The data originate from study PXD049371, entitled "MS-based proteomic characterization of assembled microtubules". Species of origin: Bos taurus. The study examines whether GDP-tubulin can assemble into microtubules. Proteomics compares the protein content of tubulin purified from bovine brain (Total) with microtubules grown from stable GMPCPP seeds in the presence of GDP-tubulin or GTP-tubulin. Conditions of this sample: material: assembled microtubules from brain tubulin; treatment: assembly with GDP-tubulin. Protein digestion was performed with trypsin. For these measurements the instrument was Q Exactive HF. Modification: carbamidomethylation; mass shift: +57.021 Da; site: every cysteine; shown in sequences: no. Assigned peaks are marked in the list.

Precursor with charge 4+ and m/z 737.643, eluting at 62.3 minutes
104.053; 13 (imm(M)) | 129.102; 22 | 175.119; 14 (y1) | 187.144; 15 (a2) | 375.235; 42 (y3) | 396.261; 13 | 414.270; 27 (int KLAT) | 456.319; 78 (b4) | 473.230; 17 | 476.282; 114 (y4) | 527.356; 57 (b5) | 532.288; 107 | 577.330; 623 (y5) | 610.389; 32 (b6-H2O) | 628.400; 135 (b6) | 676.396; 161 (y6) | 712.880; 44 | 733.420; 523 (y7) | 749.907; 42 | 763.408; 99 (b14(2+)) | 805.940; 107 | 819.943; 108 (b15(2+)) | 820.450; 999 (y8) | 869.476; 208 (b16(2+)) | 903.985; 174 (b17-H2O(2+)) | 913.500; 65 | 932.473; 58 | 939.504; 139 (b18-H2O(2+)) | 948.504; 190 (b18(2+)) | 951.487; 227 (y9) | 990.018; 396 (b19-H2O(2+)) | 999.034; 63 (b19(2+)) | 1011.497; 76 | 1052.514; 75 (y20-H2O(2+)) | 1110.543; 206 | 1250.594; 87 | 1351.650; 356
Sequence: TLKLATPTYGDLNHLVSATMSGVTTSLR
Assignment confidence: 99%
Elemental formula: C128H215N35O42S
Calculated mass: 2946.5485 Da
Bond coverage: 15 of 27
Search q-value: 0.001
From protein: Tubulin beta-3 chain (TUBB3, Q2T9S0)
Neutral mass: 2946.543 Da